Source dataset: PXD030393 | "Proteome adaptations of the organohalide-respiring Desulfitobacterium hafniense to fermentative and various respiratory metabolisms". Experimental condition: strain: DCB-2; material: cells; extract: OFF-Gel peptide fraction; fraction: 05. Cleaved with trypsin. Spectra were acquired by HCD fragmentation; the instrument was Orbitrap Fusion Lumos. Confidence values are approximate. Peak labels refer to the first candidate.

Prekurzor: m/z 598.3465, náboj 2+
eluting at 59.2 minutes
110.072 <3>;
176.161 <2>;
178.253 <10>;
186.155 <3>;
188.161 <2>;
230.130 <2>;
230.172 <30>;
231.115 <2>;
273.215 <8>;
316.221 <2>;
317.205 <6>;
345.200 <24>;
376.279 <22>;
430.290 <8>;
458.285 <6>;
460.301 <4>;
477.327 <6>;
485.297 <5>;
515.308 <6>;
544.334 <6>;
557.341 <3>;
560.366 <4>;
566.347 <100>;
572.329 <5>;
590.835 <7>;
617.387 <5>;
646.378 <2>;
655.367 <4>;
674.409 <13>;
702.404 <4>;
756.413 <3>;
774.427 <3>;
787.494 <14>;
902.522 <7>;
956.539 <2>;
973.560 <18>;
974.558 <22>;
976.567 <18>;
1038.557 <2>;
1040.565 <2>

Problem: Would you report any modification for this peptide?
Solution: The answer is yes: a TMT 6/10/11-plex tag on the N-terminus, oxidation on M5 and a TMT 6/10/11-plex tag on K7.

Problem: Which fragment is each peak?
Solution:
y1 +K[TMT6plex]	376.279
y2 +T	477.327
b1 +[TMT6plex]-D	345.200
b2 +L	458.285
b3 +G	515.308
b4 +G	572.329
y2-NH3	460.301
y3-CH4SO	560.366
y4-CH4SO	617.387
y5-CH4SO	674.409
y6-CH4SO	787.494
b5-CH4SO	655.367
b6-CH4SO	756.413
a1	317.205
a2	430.290
a4	544.334
parent-CH4SO++	566.347
whole tag	230.172

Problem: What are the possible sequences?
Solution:
- [TMT6plex]-DLGGM[Oxidation]TK[TMT6plex] | 0.99